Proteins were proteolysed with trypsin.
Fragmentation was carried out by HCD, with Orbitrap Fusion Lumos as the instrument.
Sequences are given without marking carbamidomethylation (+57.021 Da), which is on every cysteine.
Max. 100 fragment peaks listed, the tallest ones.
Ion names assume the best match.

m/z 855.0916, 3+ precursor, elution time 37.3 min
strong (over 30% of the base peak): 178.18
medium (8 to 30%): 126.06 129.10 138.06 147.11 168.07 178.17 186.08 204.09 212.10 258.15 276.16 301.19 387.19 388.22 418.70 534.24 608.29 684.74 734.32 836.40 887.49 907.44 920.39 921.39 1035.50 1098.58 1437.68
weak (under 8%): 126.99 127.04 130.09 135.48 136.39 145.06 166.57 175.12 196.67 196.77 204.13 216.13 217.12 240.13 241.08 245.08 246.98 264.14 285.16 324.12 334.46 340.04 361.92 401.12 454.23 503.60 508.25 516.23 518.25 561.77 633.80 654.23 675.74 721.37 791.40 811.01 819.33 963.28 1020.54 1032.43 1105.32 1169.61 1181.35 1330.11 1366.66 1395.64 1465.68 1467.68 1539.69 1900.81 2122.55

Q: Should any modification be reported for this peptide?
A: Nope.

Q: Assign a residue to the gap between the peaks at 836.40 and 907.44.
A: A residue mass of 71.04, that of alanine (A), matches the observed gap of 71.04.

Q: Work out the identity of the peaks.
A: y1 = 147.11; y2 = 204.13; y3 = 301.19; y4 = 388.22; y9 = 887.49; y11 = 1098.58; y12 = 1169.61; b5 = 608.29; b6 = 721.37; b7 = 836.40; b7++ = 418.70; b8 = 907.44; b8++ = 454.23; b9 = 1035.50; b9++ = 518.25; b10++ = 561.77; b12++ = 633.80; b14 = 1465.68; y1-H2O = 129.10; y1-NH3 = 130.09; a14 = 1437.68; int(PSTT) = 387.19

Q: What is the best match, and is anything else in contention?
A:
#1 REHANIDAQSGSQAPNPSTTISPGK | 0.99

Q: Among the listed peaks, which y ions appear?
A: y1, y2, y3, y4, y9, y11 and y12.